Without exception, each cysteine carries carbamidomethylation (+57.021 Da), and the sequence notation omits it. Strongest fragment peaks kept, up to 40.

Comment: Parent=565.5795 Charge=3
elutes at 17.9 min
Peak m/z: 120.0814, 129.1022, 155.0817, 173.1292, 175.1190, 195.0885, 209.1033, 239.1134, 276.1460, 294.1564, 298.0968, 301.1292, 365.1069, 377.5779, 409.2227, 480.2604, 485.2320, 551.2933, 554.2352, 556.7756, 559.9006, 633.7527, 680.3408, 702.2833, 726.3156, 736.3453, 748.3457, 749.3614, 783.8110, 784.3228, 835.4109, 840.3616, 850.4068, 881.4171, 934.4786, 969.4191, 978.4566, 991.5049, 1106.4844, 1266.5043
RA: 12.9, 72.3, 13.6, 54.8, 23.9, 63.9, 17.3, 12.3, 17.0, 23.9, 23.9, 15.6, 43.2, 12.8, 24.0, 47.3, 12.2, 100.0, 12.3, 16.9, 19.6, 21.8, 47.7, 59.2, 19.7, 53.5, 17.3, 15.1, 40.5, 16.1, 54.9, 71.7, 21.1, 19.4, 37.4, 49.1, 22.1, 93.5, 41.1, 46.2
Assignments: {"y1": 175.12, "y3": 409.22, "y4": 480.26, "y5": 551.29, "y5(2+)": 276.15, "y6": 680.34, "y7": 840.36, "y8": 969.42, "y9": 1106.48, "y10": 1266.50, "y10(2+)": 633.75, "y11(2+)": 702.28, "y12(2+)": 783.81, "b5": 726.32, "p-NH3(3+)": 559.90, "internal HC": 298.10, "internal YH": 301.13, "immonium F": 120.08}
Top candidate: KYHCHECEAAFSR
Conf.: 99%
Formula: C71H103N23O22S2 | Matched intensity: 49% | Protein match: Zinc finger protein 423 (ZNF423, Q2M1K9) | Protein positions: 193-205 | Protein's organism: Homo sapiens | Neutral mass: 1693.717 Da
Probable second peptide in the scan: HGVVSCSGVAR (2+, m/z 564.78): b2 195.09, b3 294.16, y7 736.35, y8 835.41, y9 934.48, y10 991.50

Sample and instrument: The origin of the sample is Homo sapiens. Recorded for this sample: strain: U2OS; treatment: hydroxyurea; time: 24 h; extract: His10-SUMO-2 conjugate purification (denaturing). Protein digestion was performed with trypsin. The fragments were produced by HCD.